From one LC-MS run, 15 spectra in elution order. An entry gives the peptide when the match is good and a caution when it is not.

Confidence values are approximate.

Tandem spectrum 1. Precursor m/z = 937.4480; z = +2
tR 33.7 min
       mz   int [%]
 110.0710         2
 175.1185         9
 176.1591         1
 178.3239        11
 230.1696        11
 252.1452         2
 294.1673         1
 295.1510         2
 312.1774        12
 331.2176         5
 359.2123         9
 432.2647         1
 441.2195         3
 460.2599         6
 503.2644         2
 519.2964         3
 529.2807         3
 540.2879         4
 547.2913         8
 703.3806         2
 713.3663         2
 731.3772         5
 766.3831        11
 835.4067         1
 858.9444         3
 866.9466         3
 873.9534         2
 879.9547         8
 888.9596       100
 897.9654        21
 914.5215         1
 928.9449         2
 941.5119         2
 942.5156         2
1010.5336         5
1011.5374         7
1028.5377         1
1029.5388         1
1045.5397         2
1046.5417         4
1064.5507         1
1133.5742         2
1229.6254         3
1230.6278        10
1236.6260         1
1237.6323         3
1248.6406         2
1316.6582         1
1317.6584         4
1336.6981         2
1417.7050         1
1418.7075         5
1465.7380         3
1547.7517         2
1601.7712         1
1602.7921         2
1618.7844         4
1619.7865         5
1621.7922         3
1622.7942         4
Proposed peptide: [+229.1629]-ETSPSPLS[+79.9663]PEVEHR
Assignment confidence: high
From protein: Cardiomyopathy-associated protein 5 (Cmya5, Q70KF4); Taxon: Mus musculus
Fragment ions: 110.0710 imm H, 175.1185 y1, 230.1696 cleaved tag, 294.1673 y2-H2O, 295.1510 y2-NH3, 312.1774 y2, 331.2176 a1, 359.2123 b1, 432.2647 a2, 441.2195 y3, 460.2599 b2, 519.2964 a3, 529.2807 b3-H2O, 540.2879 y4, 547.2913 b3, 703.3806 a5, 713.3663 b5-H2O, 731.3772 b5, 766.3831 y6, 835.4067 y7-H3PO4, 941.5119 b7, 1010.5336 b8-H3PO4, 1045.5397 y9-H3PO4, 1229.6254 y11-H3PO4, 1236.6260 b10-H3PO4, 1316.6582 y12-H3PO4, 1417.7050 y13-H3PO4

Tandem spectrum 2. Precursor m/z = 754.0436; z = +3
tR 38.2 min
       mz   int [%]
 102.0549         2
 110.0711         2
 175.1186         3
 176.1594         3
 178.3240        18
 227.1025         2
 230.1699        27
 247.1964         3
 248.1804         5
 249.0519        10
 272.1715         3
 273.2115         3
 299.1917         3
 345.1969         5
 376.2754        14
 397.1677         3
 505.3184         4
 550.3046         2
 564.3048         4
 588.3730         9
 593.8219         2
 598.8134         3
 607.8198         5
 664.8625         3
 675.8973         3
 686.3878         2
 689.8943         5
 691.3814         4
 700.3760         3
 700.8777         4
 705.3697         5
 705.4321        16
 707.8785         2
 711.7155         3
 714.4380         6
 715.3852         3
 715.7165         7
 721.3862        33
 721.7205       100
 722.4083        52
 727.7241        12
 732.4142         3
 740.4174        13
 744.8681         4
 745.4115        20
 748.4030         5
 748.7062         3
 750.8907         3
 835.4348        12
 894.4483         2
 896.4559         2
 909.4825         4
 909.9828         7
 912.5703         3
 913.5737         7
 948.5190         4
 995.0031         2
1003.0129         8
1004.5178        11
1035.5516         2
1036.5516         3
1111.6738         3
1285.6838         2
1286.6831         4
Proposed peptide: [+229.1629]-DQSRSAS[+79.9663]ALSISGGEEK[+229.1629]
Assignment confidence: low
Next best: [+229.1629]-DQSRS[+79.9663]ASALSISGGEEK[+229.1629], very low; [+229.1629]-DQS[+79.9663]RSASALSISGGEEK[+229.1629], very low
Same sequence; the site is what is uncertain.
Fragment ions under the best match: 102.0549 imm E, 230.1699 cleaved tag, 345.1969 b1, 376.2754 y1, 505.3184 y2, 564.3048 b9-H3PO4++, 607.8198 b10-H3PO4++, 691.3814 y4, 707.8785 b12-H3PO4++, 721.3862 precursor-H3PO4+++, 748.4030 y5, 835.4348 y6, 894.4483 y15++, 909.4825 y16-H3PO4++, 909.9828 y16-H3PO4++ iso1, 948.5190 y7, 1035.5516 y8

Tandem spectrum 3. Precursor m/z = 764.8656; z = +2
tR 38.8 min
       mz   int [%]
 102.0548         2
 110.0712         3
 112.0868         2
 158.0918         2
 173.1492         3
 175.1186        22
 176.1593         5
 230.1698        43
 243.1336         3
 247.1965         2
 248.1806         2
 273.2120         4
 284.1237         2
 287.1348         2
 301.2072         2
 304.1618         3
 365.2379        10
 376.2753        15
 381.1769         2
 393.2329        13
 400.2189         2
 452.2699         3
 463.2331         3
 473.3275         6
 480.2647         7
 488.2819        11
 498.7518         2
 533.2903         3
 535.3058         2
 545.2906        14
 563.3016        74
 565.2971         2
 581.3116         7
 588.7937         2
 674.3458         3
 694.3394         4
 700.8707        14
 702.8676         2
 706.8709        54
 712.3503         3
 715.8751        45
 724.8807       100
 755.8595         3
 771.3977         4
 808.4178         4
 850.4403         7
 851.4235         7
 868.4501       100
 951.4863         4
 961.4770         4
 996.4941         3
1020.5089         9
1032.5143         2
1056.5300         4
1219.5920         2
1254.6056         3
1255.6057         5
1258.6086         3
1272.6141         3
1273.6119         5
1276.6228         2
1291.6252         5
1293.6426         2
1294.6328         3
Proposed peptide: [+229.1629]-YST[+79.9663]PPGEALER
Assignment confidence: high
Fragment ions: 102.0548 imm E, 112.0868 imm R-NH3, 158.0918 y1-NH3, 175.1186 y1, 230.1698 cleaved tag, 243.1336 int. LE, 284.1237 int. PGE, 287.1348 y2-NH3, 304.1618 y2, 365.2379 a1, 381.1769 int. PPGE, 393.2329 b1, 400.2189 y3-NH3, 452.2699 a2, 480.2647 b2, 488.2819 y4, 563.3016 b3-H3PO4, 565.2971 int. PPGEAL, 674.3458 y6, 715.8751 precursor-H3PO4++, 755.8595 precursor-H2O++, 771.3977 y7, 850.4403 y8-H2O, 851.4235 y8-NH3, 868.4501 y8, 951.4863 y9-H3PO4

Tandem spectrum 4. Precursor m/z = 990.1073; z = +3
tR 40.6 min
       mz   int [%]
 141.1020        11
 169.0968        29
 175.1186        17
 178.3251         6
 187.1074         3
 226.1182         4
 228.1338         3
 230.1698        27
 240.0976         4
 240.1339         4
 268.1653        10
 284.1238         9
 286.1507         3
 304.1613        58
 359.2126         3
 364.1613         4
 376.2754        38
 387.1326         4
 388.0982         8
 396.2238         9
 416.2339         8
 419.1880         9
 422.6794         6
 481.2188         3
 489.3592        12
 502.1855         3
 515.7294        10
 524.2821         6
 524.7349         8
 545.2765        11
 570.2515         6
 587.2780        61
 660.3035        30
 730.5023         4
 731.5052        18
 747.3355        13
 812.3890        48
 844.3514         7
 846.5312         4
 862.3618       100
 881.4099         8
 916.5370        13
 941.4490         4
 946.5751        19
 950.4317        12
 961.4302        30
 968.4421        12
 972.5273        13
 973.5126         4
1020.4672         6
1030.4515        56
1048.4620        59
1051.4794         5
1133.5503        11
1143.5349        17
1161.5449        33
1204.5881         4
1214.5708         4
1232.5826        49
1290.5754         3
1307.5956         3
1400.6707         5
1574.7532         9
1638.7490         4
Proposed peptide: [+229.1629]-GEEDSDVSLAPAVQQM[+15.9949]SS[+79.9663]PQPADER
Assignment confidence: fairly high
From protein: RNA-binding protein 20 (Rbm20, Q3UQS8); Taxon: Mus musculus
Fragment ions: 141.1020 int. AP-CO, 169.0968 int. AP, 175.1186 y1, 187.1074 int. VS, 226.1182 int. PQ, 228.1338 int. VQ, 230.1698 cleaved tag, 240.1339 int. APA, 268.1653 int. PAV, 284.1238 int. PAD, 286.1507 y2-H2O, 304.1613 y2, 396.2238 int. PAVQ, 416.2339 b2, 419.1880 y3, 524.2821 int. PAVQQ, 545.2765 b3, 570.2515 y5-NH3, 587.2780 y5, 660.3035 b4, 747.3355 b5, 812.3890 y7, 844.3514 b6-H2O, 862.3618 b6, 881.4099 y8-H3PO4, 961.4302 b7, 968.4421 y9-H3PO4, 1020.4672 a8, 1030.4515 b8-H2O, 1048.4620 b8, 1133.5503 a9, 1143.5349 b9-H2O, 1161.5449 b9, 1204.5881 a10, 1214.5708 b10-H2O, 1232.5826 b10, 1400.6707 b12, 1638.7490 y15-H3PO4

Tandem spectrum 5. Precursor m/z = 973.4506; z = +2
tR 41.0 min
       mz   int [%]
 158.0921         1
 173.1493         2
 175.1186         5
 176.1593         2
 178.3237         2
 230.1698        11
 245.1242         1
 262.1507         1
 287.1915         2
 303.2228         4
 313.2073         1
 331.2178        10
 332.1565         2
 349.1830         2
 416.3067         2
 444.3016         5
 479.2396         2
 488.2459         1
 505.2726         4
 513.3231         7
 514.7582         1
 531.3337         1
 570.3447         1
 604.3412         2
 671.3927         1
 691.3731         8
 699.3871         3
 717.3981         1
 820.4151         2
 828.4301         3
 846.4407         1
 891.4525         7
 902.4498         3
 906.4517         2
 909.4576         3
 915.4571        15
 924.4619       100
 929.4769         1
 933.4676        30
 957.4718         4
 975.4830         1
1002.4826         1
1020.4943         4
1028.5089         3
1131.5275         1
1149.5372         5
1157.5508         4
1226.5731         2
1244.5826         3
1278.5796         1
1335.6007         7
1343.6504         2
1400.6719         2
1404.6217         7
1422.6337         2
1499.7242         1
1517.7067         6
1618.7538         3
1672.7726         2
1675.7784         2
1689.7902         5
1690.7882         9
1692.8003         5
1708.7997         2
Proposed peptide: [+229.1629]-TLS[+79.9663]GEEEAESVGVSSR
Assignment confidence: high
From protein: BLOC-1-related complex subunit 6 (Borcs6, Q9D6W8); Taxon: Mus musculus
Fragment ions: 158.0921 y1-NH3, 175.1186 y1, 230.1698 cleaved tag, 245.1242 y2-NH3, 262.1507 y2, 303.2228 a1, 331.2178 b1, 332.1565 y3-NH3, 349.1830 y3, 416.3067 a2, 444.3016 b2, 488.2459 y5-NH3, 505.2726 y5, 513.3231 b3-H3PO4, 570.3447 b4-H3PO4, 604.3412 y6, 691.3731 y7, 699.3871 b5-H3PO4, 820.4151 y8, 828.4301 b6-H3PO4, 891.4525 y9, 924.4619 precursor-H3PO4++, 957.4718 b7-H3PO4, 1002.4826 y10-H2O, 1020.4943 y10, 1028.5089 b8-H3PO4, 1131.5275 y11-H2O, 1149.5372 y11, 1157.5508 b9-H3PO4, 1244.5826 b10-H3PO4, 1278.5796 y12, 1335.6007 y13, 1343.6504 b11-H3PO4, 1400.6719 b12-H3PO4, 1404.6217 y14-H3PO4, 1517.7067 y15-H3PO4

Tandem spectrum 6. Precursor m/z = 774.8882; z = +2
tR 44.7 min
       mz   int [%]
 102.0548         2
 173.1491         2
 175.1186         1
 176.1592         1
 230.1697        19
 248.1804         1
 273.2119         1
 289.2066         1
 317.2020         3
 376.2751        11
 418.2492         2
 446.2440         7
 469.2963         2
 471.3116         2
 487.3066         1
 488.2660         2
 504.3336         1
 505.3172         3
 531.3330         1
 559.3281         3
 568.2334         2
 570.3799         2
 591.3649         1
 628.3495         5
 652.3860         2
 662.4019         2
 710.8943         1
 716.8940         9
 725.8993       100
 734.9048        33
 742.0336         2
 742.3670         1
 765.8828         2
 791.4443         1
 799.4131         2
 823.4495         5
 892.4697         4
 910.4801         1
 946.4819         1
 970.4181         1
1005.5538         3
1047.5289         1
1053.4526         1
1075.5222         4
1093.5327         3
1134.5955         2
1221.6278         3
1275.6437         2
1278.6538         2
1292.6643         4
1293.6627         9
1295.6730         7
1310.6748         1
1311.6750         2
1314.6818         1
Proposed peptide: [+229.1629]-SELS[+79.9663]GNFEK[+229.1629]
Assignment confidence: high
From protein: Annexin A11 (Anxa11, P97384); Taxon: Mus musculus
Fragment ions: 102.0548 imm E, 230.1697 cleaved tag, 289.2066 a1, 317.2020 b1, 376.2751 y1, 418.2492 a2, 446.2440 b2, 487.3066 y2-H2O, 505.3172 y2, 531.3330 a3, 559.3281 b3, 628.3495 b4-H3PO4, 652.3860 y3, 725.8993 precursor-H3PO4++, 765.8828 precursor-H2O++, 799.4131 b6-H3PO4, 823.4495 y5, 892.4697 y6-H3PO4, 946.4819 b7-H3PO4, 1005.5538 y7-H3PO4, 1075.5222 b8-H3PO4, 1134.5955 y8-H3PO4

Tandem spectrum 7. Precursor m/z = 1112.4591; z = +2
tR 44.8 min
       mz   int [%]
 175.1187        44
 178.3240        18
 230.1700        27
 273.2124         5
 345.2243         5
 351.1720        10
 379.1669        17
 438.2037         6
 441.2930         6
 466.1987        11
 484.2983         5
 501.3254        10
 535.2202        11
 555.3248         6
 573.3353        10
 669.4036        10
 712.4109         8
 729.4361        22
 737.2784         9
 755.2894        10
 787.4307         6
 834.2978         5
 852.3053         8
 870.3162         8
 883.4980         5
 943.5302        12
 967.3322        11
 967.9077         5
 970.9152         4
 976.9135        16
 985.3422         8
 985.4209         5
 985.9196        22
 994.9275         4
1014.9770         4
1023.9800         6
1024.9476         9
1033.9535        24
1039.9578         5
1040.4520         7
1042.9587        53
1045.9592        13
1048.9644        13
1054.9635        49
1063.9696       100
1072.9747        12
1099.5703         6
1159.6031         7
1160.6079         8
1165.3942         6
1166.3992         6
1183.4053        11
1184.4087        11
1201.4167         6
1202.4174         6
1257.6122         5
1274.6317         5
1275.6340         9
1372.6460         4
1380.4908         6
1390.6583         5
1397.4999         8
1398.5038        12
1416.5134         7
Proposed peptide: [+229.1629]-C[+45.9877]SSS[+79.9663]DDDTDVDVEGLRR
Assignment confidence: very low
Next best: [+229.1629]-C[+45.9877]SSSDDDT[+79.9663]DVDVEGLRR, very low; [+229.1629]-C[+45.9877]SS[+79.9663]SDDDTDVDVEGLRR, very low
Same sequence; the site is what is uncertain.
From protein: Pre-B-cell leukemia transcription factor-interacting protein 1 (Pbxip1, Q3TVI8); Taxon: Mus musculus
Fragment ions under the best match: 175.1187 y1, 230.1700 cleaved tag, 351.1720 a1, 379.1669 b1, 438.2037 a2, 466.1987 b2, 484.2983 y4-NH3, 501.3254 y4, 535.2202 b3-H2O, 712.4109 y6-NH3, 729.4361 y6, 737.2784 b5-H3PO4, 852.3053 b6-H3PO4, 943.5302 y8, 967.3322 b7-H3PO4, 1159.6031 y10, 1160.6079 y10 iso1, 1183.4053 b9-H3PO4, 1184.4087 b9-H3PO4 iso1, 1257.6122 y11-NH3, 1274.6317 y11, 1397.4999 b11-H3PO4, 1398.5038 b11-H3PO4 iso1

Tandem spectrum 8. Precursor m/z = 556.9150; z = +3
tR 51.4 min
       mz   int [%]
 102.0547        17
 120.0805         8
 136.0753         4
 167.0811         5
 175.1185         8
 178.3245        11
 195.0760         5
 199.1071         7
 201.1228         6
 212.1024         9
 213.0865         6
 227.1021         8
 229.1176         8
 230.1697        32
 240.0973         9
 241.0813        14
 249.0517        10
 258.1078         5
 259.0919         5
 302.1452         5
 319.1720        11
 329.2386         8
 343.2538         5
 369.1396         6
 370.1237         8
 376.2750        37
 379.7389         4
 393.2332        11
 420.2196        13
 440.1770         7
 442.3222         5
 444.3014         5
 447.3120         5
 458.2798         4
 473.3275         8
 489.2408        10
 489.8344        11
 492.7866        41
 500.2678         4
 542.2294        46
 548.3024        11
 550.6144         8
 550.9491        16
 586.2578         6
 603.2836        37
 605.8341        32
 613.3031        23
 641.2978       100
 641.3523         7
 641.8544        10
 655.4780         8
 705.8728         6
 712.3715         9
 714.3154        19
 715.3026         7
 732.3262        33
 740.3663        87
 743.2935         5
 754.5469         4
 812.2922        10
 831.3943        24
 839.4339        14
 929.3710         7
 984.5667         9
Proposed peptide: [+229.1629]-YC[+45.9877]VVVENS[+79.9663]TGSR
Assignment confidence: fairly high
From protein: Titin (Ttn, A2ASS6); Taxon: Mus musculus
Fragment ions: 102.0547 imm E, 136.0753 imm Y, 175.1185 y1, 201.1228 int. VE-CO, 229.1176 int. VE, 230.1697 cleaved tag, 302.1452 y3-NH3, 319.1720 y3, 393.2332 b1, 420.2196 y4, 489.2408 y5-H3PO4, 542.2294 b2, 603.2836 y6-H3PO4, 613.3031 a3, 641.2978 b3, 712.3715 a4, 732.3262 y7-H3PO4, 740.3663 b4, 812.2922 y7-H2O, 831.3943 y8-H3PO4, 839.4339 b5, 929.3710 y8

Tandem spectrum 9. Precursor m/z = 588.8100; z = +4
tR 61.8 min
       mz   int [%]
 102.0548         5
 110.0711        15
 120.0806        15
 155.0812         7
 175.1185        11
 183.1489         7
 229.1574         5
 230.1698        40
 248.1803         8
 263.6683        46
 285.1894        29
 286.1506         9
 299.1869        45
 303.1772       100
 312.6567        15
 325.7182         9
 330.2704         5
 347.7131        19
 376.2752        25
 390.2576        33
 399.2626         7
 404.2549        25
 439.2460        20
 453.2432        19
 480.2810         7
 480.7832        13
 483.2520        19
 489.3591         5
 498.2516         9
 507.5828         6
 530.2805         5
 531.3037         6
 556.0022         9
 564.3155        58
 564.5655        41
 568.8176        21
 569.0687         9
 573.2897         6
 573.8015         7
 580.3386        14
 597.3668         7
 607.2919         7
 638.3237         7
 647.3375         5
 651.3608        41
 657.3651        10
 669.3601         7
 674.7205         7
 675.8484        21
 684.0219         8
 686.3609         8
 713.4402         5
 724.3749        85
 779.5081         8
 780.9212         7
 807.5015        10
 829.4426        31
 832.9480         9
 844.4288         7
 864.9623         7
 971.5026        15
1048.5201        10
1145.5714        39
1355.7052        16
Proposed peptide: [+229.1629]-RAS[+79.9663]APLPGFSAPGRLFDQR
Assignment confidence: high
From protein: Heat shock protein beta-6 (Hspb6, Q5EBG6); Taxon: Mus musculus
Fragment ions: 120.0806 imm F, 155.0812 int. PG, 175.1185 y1, 229.1574 b2++, 230.1698 cleaved tag, 263.6683 b3-H3PO4++, 286.1506 y2-NH3, 299.1869 b4-H3PO4++, 303.1772 y2, 312.6567 b3++, 347.7131 b5-H3PO4++, 404.2549 b6-H3PO4++, 453.2432 b6++, 483.2520 y13+++, 530.2805 b8++, 564.3155 precursor-H3PO4++++, 564.5655 precursor-H3PO4++++ iso1, 573.8015 y10++, 597.3668 b4-H3PO4, 638.3237 b10-H2O++, 675.8484 y12++, 684.0219 b17+++, 686.3609 int. PGRLFD, 724.3749 y13++, 780.9212 y14++, 807.5015 b6-H3PO4, 829.4426 y15++, 864.9623 y16++, 971.5026 y8-NH3

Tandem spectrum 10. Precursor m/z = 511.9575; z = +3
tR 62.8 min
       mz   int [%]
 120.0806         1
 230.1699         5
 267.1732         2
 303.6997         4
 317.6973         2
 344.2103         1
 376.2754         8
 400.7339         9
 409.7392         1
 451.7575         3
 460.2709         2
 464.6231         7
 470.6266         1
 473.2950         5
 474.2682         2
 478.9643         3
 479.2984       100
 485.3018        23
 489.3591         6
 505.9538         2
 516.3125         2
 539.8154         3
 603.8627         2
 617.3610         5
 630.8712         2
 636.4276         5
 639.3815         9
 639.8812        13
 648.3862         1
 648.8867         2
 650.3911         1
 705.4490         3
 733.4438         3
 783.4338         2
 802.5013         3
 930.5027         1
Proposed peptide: [+229.1629]-FRTPS[+79.9663]FLK[+229.1629]
Assignment confidence: high
Fragment ions: 120.0806 imm F, 230.1699 cleaved tag, 267.1732 b2++, 317.6973 b3++, 376.2754 y1, 400.7339 b5-H3PO4++, 474.2682 b6-H3PO4++, 479.2984 precursor-H3PO4+++, 489.3591 y2, 505.9538 precursor-H2O+++, 516.3125 b2-NH3, 617.3610 b3-NH3, 636.4276 y3, 705.4490 y4-H3PO4, 802.5013 y5-H3PO4

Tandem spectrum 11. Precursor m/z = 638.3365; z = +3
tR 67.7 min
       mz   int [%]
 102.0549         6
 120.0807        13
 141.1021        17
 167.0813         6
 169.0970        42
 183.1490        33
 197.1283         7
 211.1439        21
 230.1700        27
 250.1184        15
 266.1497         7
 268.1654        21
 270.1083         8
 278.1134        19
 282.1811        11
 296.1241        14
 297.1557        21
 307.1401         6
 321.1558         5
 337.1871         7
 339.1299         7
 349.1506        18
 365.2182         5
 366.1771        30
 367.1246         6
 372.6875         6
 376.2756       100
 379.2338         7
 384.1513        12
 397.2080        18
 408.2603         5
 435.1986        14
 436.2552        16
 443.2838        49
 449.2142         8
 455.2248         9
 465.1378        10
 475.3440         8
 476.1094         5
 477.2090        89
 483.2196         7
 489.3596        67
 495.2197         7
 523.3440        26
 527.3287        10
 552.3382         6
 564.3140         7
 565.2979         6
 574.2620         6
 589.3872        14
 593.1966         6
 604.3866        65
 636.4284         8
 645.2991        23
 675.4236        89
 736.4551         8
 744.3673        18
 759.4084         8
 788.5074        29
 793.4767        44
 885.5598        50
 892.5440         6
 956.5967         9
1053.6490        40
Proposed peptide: [+42.0106]-SS[+79.9663]PAQPAVPAPLADLK[+229.1629]
Assignment confidence: fairly high
Next best: [+42.0106]-S[+79.9663]SPAQPAVPAPLADLK[+229.1629], very low
Same sequence; the site is what is uncertain.
From protein: Aldehyde dehydrogenase 1A1 (Aldh1a1, P24549); Taxon: Mus musculus
Fragment ions under the best match: 102.0549 a1, 141.1021 int. PA-CO, 169.0970 int. PA, 183.1490 int. PL-CO, 197.1283 int. VP, 211.1439 int. PL, 230.1700 cleaved tag, 266.1497 int. PAP, 268.1654 int. PAV, 282.1811 int. APL, 296.1241 b3-H3PO4, 297.1557 int. PAQ, 365.2182 int. PAVP, 376.2756 y1, 379.2338 int. PAPL, 397.2080 int. PLAD, 436.2552 int. PAVPA, 443.2838 y6++, 465.1378 b4, 489.3596 y2, 495.2197 b5-H3PO4, 527.3287 y8++, 564.3140 int. PAQPAV, 565.2979 int. PAPLAD, 593.1966 b5, 604.3866 y3, 675.4236 y4, 788.5074 y5, 885.5598 y6, 956.5967 y7, 1053.6490 y8

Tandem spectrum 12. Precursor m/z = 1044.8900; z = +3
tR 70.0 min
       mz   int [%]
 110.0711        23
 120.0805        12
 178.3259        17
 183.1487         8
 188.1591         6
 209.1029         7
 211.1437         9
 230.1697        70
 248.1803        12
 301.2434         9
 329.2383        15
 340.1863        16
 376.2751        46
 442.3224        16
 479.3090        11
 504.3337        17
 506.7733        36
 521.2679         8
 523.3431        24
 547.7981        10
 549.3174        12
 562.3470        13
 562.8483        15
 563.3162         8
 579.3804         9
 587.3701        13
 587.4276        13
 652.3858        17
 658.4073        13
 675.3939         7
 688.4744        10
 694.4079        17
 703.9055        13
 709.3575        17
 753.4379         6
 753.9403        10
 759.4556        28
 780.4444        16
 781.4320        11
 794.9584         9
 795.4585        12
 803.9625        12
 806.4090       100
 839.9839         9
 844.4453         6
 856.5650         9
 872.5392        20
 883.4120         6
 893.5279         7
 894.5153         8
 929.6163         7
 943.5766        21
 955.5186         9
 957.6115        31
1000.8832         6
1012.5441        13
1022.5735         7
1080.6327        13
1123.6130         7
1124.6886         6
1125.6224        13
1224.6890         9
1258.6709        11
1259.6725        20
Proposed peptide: [+229.1629]-K[+229.1629]TPATPS[+79.9663]PEGVTAVPLEIPPC[+45.9877]SK[+229.1629]
Assignment confidence: high
From protein: Nascent polypeptide-associated complex subunit alpha, muscle-specific form (Naca, P70670); Taxon: Mus musculus
Fragment ions: 230.1697 cleaved tag, 340.1863 int. PLE, 376.2751 y1, 479.3090 b5++, 562.3470 b7-H3PO4++, 562.8483 b7-H3PO4++ iso1, 587.4276 b1, 675.3939 b9-H3PO4++, 688.4744 b2, 703.9055 b10-H3PO4++, 709.3575 y4, 753.4379 b11-H3PO4++, 753.9403 b11-H3PO4++ iso1, 803.9625 b12-H3PO4++, 806.4090 y5, 844.4453 b12-NH3++, 856.5650 b4, 929.6163 a5, 957.6115 b5, 1258.6709 y9

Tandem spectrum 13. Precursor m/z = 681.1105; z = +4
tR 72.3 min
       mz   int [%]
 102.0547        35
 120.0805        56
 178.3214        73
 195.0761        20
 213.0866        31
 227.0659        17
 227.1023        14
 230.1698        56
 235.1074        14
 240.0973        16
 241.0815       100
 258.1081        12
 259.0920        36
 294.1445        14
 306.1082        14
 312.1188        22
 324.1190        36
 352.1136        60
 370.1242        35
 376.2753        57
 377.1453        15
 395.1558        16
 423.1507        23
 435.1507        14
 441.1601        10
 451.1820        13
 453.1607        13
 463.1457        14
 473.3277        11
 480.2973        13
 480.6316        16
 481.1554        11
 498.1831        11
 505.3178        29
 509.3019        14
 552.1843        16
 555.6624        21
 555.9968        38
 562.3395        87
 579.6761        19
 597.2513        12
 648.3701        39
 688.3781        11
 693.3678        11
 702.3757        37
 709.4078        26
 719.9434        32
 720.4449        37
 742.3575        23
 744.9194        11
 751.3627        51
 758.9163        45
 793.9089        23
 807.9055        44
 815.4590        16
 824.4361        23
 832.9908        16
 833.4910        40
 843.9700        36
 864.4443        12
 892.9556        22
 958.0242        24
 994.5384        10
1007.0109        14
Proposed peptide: [+229.1629]-IDSK[+229.1629]DS[+79.9663]TSELLGLDFGEK[+229.1629]
Assignment confidence: low
Next best: [+229.1629]-IDSK[+229.1629]DSTS[+79.9663]ELLGLDFGEK[+229.1629], very low; [+229.1629]-IDSK[+229.1629]DST[+79.9663]SELLGLDFGEK[+229.1629], very low
Same sequence; the site is what is uncertain.
From protein: Ribosomal protein S6 kinase delta-1 (Rps6kc1, Q8BLK9); Taxon: Mus musculus
Fragment ions under the best match: 102.0547 imm E, 120.0805 imm F, 230.1698 cleaved tag, 376.2753 y1, 505.3178 y2, 509.3019 b5++, 562.3395 y3, 702.3757 b9-H3PO4++, 709.4078 y4, 742.3575 b9-H2O++, 751.3627 b9++, 758.9163 b10-H3PO4++, 807.9055 b10++, 815.4590 b11-H3PO4++, 824.4361 y5, 843.9700 b12-H3PO4++, 864.4443 b11++, 892.9556 b12++, 958.0242 b14-H3PO4++, 994.5384 y7, 1007.0109 b14++

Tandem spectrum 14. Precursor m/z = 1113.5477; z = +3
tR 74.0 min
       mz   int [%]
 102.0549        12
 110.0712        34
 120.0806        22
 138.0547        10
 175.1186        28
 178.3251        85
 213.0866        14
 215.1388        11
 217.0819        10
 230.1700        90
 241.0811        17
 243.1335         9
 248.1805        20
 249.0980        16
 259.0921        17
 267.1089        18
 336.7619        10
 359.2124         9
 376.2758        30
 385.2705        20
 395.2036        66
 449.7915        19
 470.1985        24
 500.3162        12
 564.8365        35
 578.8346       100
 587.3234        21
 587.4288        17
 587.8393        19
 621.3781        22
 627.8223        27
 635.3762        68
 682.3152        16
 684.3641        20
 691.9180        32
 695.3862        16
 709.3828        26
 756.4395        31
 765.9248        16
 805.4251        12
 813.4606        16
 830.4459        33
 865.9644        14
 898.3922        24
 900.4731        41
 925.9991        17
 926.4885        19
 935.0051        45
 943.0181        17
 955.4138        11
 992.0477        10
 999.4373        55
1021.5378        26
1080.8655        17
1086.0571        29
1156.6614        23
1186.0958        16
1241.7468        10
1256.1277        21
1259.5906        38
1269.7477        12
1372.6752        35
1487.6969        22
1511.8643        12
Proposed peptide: [+229.1629]-K[+229.1629]LS[+79.9663]EEEILENQDLFLTSEATDYGR
Assignment confidence: high
From protein: Reticulocalbin-2 (Rcn2, Q8BP92); Taxon: Mus musculus
Fragment ions: 102.0549 imm E, 120.0806 imm F, 175.1186 y1, 215.1388 int. LT, 217.0819 int. SE, 230.1700 cleaved tag, 241.0811 int. EE-H2O, 243.1335 int. EI, 259.0921 int. EE, 385.2705 b3-H3PO4++, 395.2036 y3, 449.7915 b4-H3PO4++, 578.8346 b6-H3PO4++, 587.4288 b1, 627.8223 b6++, 635.3762 b7-H3PO4++, 682.3152 y6, 684.3641 b7++, 691.9180 b8-H3PO4++, 756.4395 b9-H3PO4++, 805.4251 b9++, 813.4606 b10-H3PO4++, 898.3922 y8, 935.0051 b12-H3PO4++, 999.4373 y9, 1156.6614 b6-H3PO4, 1256.1277 b17-NH3++, 1259.5906 y11, 1269.7477 b7-H3PO4, 1372.6752 y12, 1487.6969 y13, 1511.8643 b9-H3PO4

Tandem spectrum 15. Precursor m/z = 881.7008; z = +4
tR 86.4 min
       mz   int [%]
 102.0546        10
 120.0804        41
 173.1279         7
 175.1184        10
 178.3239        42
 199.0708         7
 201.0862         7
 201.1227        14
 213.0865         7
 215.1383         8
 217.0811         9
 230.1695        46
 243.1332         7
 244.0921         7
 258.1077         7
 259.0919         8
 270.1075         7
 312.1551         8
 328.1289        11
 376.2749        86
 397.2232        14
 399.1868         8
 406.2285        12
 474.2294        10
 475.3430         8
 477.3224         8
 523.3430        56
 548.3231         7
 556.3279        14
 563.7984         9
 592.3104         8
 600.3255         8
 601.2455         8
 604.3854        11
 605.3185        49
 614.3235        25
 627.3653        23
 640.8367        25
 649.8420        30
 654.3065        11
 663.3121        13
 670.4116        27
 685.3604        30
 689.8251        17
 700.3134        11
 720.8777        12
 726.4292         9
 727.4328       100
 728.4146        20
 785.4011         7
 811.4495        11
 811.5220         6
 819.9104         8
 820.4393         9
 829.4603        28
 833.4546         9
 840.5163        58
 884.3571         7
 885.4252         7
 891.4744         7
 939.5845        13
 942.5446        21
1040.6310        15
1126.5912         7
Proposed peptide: [+229.1629]-TGPAATTLS[+79.9663]DTAAAESLVDSSEVTVIGFFK[+229.1629]
Assignment confidence: fairly high
From protein: Protein disulfide-isomerase (P4hb, P09103); Taxon: Mus musculus
Fragment ions: 102.0546 imm E, 120.0804 imm F, 173.1279 int. SL-CO, 199.0708 int. DT-H2O, 201.0862 int. AE, 201.1227 int. SL, 215.1383 int. TL, 217.0811 int. DT, 230.1695 cleaved tag, 376.2749 y1, 523.3430 y2, 556.3279 b4, 627.3653 b5, 670.4116 y3, 727.4328 y4, 728.4146 b6, 811.4495 b7-H2O, 820.4393 y13-NH3++, 829.4603 b7, 840.5163 y5, 939.5845 y6, 942.5446 b8, 1040.6310 y7, 1126.5912 b10-H3PO4

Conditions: Origin (species): Mus musculus. Sample conditions: strain: C57BL/6J; material: quadriceps muscle; extract: TiO2 phosphopeptide enrichment (acetyl-lysine flow-through); sex: female; mixed groups: young, aged, aged + Corylin, pooled reference. Digestion: trypsin. Acquisition instrument: Orbitrap Fusion Lumos.